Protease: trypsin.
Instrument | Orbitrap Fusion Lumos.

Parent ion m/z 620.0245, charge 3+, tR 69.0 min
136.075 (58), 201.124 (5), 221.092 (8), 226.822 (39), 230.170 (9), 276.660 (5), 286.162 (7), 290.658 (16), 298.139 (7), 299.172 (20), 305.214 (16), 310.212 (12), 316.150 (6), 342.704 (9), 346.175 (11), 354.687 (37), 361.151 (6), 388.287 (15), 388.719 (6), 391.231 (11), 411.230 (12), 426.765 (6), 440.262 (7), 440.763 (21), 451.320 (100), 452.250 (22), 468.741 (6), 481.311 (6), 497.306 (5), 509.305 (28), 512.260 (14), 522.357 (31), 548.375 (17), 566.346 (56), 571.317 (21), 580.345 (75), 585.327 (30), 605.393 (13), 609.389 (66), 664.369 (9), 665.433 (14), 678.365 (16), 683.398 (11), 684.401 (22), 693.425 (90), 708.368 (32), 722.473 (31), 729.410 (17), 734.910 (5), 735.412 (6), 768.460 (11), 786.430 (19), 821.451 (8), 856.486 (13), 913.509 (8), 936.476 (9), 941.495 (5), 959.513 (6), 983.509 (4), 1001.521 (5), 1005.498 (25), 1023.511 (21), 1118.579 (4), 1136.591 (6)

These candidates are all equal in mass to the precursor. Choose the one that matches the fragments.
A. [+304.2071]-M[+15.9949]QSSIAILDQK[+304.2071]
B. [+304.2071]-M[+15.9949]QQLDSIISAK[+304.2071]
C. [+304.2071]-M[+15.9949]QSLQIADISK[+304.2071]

B ([+304.2071]-M[+15.9949]QQLDSIISAK[+304.2071]). Per candidate, the matched b and y ions number 2 for A, 10 for B and 2 for C.

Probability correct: 0.99
Interpreted peaks: 451.320 (y1+ +K[+304.2071]) | 522.357 (y2+ +A) | 609.389 (y3+ +S) | 722.473 (y4+ +I) | 452.250 (b1+ +[+304.2071]-M[+15.9949]) | 708.368 (b3+ +QQ) | 821.451 (b4+ +L) | 936.476 (b5+ +D) | 1023.511 (b6+ +S) | 1136.591 (b7+ +I) | 959.513 (b6-CH4SO+) | 1005.498 (b6-H2O+) | 1118.579 (b7-H2O+) | 298.139 (int(LDS-H2O)) | 316.150 (int(LDS)) | 305.214 (cleaved tag)
Probably mixed in: [+304.2071]-GFAIYGGTGYDK[+304.2071] [z=3] - 509.305 (b2+) | 566.346 (y2+) | 580.345 (b3+) | 693.425 (b4+) | 729.410 (y3+) | 786.430 (y4+) | 856.486 (b5+) | 913.509 (b6+) | 1001.521 (y7+)